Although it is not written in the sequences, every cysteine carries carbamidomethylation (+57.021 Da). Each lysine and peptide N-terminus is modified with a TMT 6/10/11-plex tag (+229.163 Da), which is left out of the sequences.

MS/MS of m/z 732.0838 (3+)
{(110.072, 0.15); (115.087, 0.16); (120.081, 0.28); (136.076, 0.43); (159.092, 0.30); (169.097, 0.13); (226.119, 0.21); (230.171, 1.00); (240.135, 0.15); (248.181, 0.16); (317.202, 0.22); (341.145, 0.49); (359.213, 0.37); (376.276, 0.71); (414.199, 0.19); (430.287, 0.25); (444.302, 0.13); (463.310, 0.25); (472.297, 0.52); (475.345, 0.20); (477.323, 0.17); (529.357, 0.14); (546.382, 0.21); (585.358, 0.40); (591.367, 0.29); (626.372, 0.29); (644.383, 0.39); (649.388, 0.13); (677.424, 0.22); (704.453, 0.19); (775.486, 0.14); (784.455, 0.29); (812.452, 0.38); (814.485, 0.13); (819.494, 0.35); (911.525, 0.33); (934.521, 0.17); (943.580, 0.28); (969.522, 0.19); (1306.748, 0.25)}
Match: EIPGWVPQDPAALNTK [very strong, 99%]
Mods: only the fixed ones
Chemical formula: C95[13C]8H162N22[15N]2O28
Calculated mass: 2193.2199 Da
Matched intensity: 54%
Cleavages seen: 11 of 15
Taxon: Felis catus
Marked peaks: {"tag ion": 230.171, "y(1)": 376.276, "b(2)": 472.297, "internal PQD": 341.145, "b(5)": 812.452, "b(1)": 359.213, "b(6)": 911.525, "immonium W": 159.092, "a(5)": 784.455, "b(4)": 626.372, "y(3)": 591.367, "y(7)": 943.580, "y(4)": 704.453, "y(2)": 477.323, "internal PAA": 240.135, "y(5)": 775.486, "a(2)": 444.302}

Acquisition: The sample under study is from Felis catus. Sample details: material: serum. The proteins had been digested by trypsin. Instrument of acquisition: Q Exactive.